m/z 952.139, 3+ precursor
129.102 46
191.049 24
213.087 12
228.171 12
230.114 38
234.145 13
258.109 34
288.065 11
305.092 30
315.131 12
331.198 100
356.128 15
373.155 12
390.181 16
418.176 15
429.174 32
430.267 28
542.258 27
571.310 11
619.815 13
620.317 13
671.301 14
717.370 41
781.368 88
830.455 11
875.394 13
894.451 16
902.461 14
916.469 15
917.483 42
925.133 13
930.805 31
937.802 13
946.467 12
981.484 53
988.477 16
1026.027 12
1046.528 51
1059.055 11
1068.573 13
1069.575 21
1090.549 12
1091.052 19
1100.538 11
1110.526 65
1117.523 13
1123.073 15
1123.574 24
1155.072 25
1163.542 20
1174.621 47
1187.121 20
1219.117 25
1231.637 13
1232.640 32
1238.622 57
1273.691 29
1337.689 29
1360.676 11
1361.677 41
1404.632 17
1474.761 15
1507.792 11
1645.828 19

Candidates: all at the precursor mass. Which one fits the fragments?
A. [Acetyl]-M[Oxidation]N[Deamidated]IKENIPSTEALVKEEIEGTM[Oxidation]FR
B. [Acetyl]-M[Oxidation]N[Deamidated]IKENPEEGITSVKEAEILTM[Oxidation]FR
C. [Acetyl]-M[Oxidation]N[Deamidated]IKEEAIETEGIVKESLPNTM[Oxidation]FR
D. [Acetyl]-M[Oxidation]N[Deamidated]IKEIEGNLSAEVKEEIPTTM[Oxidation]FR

C, sequence [Acetyl]-M[Oxidation]N[Deamidated]IKEEAIETEGIVKESLPNTM[Oxidation]FR.

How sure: almost certain, 99%
Identified fragments:
* 619.815 = y10++
* 620.317 = y5-CH4SO
* 717.370 = y12-NH3++
* 781.368 = y6
* 830.455 = y7-CH4SO
* 875.394 = b7
* 894.451 = y7
* 917.483 = y8-CH4SO
* 930.805 = parent-CH4SO+++
* 946.467 = parent-NH3+++
* 981.484 = y8
* 988.477 = b8
* 1026.027 = y18++
* 1046.528 = y9-CH4SO
* 1090.549 = y19++
* 1091.052 = y19++ isotope
* 1110.526 = y9
* 1117.523 = b9
* 1123.073 = y20-CH4SO++
* 1123.574 = y20-CH4SO++ isotope
* 1155.072 = y20++
* 1174.621 = y10-CH4SO
* 1187.121 = y21-CH4SO++
* 1219.117 = y21++
* 1238.622 = y10
* 1273.691 = y11-CH4SO
* 1337.689 = y11
* 1404.632 = b12
* 1507.792 = y13